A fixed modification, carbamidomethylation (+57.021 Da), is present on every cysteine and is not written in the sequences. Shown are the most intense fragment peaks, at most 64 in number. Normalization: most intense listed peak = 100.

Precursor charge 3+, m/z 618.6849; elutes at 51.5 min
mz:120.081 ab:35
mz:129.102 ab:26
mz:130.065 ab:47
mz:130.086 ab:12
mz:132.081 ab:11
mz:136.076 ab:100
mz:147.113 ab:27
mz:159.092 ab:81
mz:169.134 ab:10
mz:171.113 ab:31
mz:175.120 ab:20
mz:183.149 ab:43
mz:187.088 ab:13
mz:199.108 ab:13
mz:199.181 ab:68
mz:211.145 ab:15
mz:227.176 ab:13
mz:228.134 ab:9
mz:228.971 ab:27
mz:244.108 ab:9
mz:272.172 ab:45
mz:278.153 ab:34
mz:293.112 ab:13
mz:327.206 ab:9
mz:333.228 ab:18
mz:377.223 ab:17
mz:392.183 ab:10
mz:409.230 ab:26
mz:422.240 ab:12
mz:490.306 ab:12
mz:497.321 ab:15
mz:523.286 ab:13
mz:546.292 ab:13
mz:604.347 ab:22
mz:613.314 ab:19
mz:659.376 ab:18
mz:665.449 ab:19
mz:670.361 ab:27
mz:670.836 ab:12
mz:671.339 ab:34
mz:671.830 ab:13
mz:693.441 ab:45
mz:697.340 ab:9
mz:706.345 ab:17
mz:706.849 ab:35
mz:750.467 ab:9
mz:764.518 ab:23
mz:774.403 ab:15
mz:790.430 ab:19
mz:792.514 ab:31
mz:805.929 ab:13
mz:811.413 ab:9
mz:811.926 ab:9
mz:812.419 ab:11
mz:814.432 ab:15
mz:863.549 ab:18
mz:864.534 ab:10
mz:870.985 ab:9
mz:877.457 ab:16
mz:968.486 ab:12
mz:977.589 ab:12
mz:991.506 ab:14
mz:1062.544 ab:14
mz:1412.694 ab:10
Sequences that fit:
1. LINRPVVANSWNLVMK	0.99
Monoisotopic mass: 1853.0346 Da | Intensity explained: 43% | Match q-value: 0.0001 | Order taken from the database: N3-R4, P5-V6
Ions assigned:
immonium W	159.092
a2+	199.181
b6+	693.441
y2+	278.153
b7+	792.514
y1+	147.113
y12-H2O++	670.361
y1-H2O+	129.102
a7+	764.518
y5+	604.347
y6+	790.430
a6+	665.449
b8+	863.549
y3+	377.223
y7+	877.457
b4+	497.321
y8+	991.506
y9+	1062.544
y14-NH3++	805.929
b2+	227.176
b9+	977.589
y1-NH3+	130.086
y4+	490.306
y15++	870.985
internal NLV	327.206

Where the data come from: Experimental condition: organism: Metallosphaera javensis; material: whole cells; treatment: none (host monoculture). Enzyme: trypsin. Fragmentation by HCD; spectra measured on Orbitrap Exploris 480.